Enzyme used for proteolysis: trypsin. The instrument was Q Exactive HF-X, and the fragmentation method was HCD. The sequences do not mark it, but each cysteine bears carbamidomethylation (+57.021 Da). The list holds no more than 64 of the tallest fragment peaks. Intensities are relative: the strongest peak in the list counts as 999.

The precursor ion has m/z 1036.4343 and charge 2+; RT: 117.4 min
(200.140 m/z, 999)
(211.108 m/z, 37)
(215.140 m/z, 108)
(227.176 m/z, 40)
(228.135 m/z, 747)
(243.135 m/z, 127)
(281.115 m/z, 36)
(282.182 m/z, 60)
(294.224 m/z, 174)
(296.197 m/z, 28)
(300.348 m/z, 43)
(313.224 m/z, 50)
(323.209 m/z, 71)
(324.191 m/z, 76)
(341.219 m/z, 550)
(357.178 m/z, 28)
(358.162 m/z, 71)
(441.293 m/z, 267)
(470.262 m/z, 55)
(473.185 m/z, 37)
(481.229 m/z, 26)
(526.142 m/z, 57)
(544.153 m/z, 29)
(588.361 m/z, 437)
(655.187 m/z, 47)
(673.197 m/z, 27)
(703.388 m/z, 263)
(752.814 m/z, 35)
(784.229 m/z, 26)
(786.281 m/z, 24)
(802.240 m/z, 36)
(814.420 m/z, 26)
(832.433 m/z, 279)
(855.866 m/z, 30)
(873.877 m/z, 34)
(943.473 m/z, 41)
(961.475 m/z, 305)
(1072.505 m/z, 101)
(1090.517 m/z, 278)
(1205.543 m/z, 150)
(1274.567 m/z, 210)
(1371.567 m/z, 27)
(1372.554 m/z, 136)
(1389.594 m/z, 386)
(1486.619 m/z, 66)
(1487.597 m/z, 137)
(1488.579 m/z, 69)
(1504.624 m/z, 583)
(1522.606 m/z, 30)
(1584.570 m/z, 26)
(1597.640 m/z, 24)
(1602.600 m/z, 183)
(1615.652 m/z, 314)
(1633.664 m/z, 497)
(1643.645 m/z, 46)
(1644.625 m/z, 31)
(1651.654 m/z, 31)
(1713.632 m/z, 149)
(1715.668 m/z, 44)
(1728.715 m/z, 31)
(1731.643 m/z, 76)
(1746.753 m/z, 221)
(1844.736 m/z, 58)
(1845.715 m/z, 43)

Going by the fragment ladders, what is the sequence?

The precursor sits at m/z 1036.4343 with charge 2+, so the neutral mass is 2070.854 Da.

y ladder as read from the C-terminus, with water plus a proton (19.018) as the base:
y(n) 294.224: +275.206 = an open gap
y(n) 441.293: +147.069 = F
y(n) 588.361: +147.068 = F
y(n) 703.388: +115.027 = D
y(n) 832.433: +129.045 = E
y(n) 961.475: +129.042 = E
y(n) 1090.517: +129.042 = E
y(n) 1205.543: +115.026 = D
y(n) 1372.554: +167.011 = S(+79.97)
y(n) 1602.600: +230.046 = tentatively D + D
y(n) 1731.643: +129.043 = E
y(n) 1844.736: +113.093 = L/I
MH+ exceeds the last y ion by 227.13, corresponding to perhaps A + R, or L/I + N, or Q + V (order unknown)

b-ion ladder, read starting at the N-terminus, from a single proton (1.007):
b2 228.135: +227.128 = perhaps A + R, or L/I + N, or Q + V (order unknown)
b3 341.219: +113.084 = L/I
b4 470.262: +129.043 = E

Putting the steps together: [gap 227.128]LE[gap 230.046]S[Phospho]DEEEDFF[gap 275.206]. This is not a full sequence. Read L as L or I.

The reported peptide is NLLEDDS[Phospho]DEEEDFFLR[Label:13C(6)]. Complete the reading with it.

NL accounts for the 227.128 gap (calc. 227.127).
DD accounts for the 230.046 gap (calc. 230.054).
LR[Label:13C(6)] accounts for the 275.206 gap (calc. 275.205).
Peptide mass: 2070.840 Da (calculated).

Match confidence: 0.99
Matched peaks: 294.224 -> y2, 441.293 -> y3, 588.361 -> y4, 703.388 -> y5, 832.433 -> y6, 961.475 -> y7, 1090.517 -> y8, 1205.543 -> y9, 1372.554 -> y10, 1602.600 -> y12, 1731.643 -> y13, 1844.736 -> y14, 228.135 -> b2, 341.219 -> b3, 470.262 -> b4, 814.420 -> y6-H2O, 943.473 -> y7-H2O, 1072.505 -> y8-H2O, 1274.567 -> y10-H3PO4, 1389.594 -> y11-H3PO4, 1504.624 -> y12-H3PO4, 752.814 -> y12-H3PO4(2+), 1633.664 -> y13-H3PO4, 1713.632 -> y13-H2O, 1746.753 -> y14-H3PO4, 873.877 -> y14-H3PO4(2+), 211.108 -> b2-NH3, 323.209 -> b3-H2O, 324.191 -> b3-NH3, 200.140 -> a2, 313.224 -> a3, 215.140 -> int. LE-CO, 227.176 -> int. LL, 243.135 -> int. LE, 358.162 -> int. LED, 473.185 -> int. LEDD